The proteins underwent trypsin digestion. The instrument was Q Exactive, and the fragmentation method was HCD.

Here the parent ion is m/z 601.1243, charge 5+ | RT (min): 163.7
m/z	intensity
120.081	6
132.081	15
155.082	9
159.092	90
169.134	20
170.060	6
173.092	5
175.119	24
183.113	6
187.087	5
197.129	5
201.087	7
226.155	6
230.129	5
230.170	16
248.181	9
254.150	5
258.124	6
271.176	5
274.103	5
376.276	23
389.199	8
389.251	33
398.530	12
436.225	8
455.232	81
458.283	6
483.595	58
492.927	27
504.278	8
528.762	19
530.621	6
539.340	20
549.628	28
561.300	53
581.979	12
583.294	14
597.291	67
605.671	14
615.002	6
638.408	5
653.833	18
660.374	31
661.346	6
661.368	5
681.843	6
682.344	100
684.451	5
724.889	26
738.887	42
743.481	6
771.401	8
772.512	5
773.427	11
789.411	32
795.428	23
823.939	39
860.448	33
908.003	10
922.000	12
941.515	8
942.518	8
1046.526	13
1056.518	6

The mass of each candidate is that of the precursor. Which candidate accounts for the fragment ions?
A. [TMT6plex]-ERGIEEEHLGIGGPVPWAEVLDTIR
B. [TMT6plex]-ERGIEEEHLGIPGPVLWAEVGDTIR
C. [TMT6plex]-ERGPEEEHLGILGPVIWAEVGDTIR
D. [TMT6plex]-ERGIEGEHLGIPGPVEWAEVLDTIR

C. How many b and y ions match? 3 for A, 15 for B, 25 for C and 3 for D.

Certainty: high, 99%
Fragment annotation: b10^2 682.344, immonium W 159.092, b10^3 455.232, b8^2 597.291, y5 561.300, b11^2 738.887, b13^2 823.939, y8 860.448, y3 389.251, y7 789.411, y6 660.374, b13^3 549.628, b11^3 492.927, y1 175.119, b12^2 795.428, PV-28 internal 169.134, b7^2 528.762, b9^2 653.833, cleaved tag 230.170, y9 1046.526, b15^2 922.000, b8^3 398.530, b14^3 581.979, GP internal 155.082, y4 504.278, b9^3 436.225, y7-18 771.401, AE internal 201.087, b15^3 615.002, b7 1056.518, WA internal 258.124, b12^3 530.621, AE-28 internal 173.092, WA-28 internal 230.129, PV internal 197.129, GDT internal 274.103, GPV internal 254.150, y2-17 271.176